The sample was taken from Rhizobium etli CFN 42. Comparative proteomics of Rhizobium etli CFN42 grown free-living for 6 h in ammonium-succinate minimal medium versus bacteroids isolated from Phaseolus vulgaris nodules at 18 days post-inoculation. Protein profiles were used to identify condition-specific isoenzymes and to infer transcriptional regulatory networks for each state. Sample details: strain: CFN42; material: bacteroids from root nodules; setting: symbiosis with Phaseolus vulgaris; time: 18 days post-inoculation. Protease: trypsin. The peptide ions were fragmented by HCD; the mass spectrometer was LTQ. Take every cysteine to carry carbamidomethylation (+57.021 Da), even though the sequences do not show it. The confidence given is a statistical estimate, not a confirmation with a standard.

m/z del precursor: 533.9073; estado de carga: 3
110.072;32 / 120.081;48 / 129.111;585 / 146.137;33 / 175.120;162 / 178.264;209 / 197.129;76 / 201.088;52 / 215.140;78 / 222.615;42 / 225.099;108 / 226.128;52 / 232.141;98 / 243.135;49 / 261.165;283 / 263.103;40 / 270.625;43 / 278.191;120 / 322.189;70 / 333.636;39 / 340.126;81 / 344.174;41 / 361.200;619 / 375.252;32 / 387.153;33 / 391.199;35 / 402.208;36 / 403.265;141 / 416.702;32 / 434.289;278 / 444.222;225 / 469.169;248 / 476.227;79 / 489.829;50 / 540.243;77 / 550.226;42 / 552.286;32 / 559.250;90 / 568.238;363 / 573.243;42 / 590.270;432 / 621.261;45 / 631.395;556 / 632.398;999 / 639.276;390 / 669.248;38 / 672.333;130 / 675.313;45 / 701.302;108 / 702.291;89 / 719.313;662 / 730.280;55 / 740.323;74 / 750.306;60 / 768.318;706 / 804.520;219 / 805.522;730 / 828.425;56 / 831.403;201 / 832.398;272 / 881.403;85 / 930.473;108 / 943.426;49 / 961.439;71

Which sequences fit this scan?
SHDEVAEIENDWR
Posterior probability: 99%

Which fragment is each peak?
110.07: Imm-H
175.12: y1
201.09: internal AE
215.14: internal EI-CO
225.10: b2
243.14: internal EI
340.13: b3
344.17: y2-NH3
361.20: y2
416.70: y6^2
469.17: b4
476.23: y3
540.24: a5
550.23: b5-H2O
568.24: b5
573.24: y4-NH3
590.27: y4
621.26: b6-H2O
639.28: b6
701.30: y5-H2O
702.29: y5-NH3
719.31: y5
740.32: a7
750.31: b7-H2O
768.32: b7
832.40: y6
881.40: b8
943.43: y7-H2O
961.44: y7

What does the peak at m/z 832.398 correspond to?
You are looking at y6 at m/z 832.398, which corresponds to the last 6 residues (IENDWR), charge 1+.

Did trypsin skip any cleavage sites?
Zero missed sites.

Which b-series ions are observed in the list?
b2, b3, b4, b5, b6, b7 and b8.

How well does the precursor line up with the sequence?
A theoretical m/z of 533.9060 puts the error at +2.5 ppm.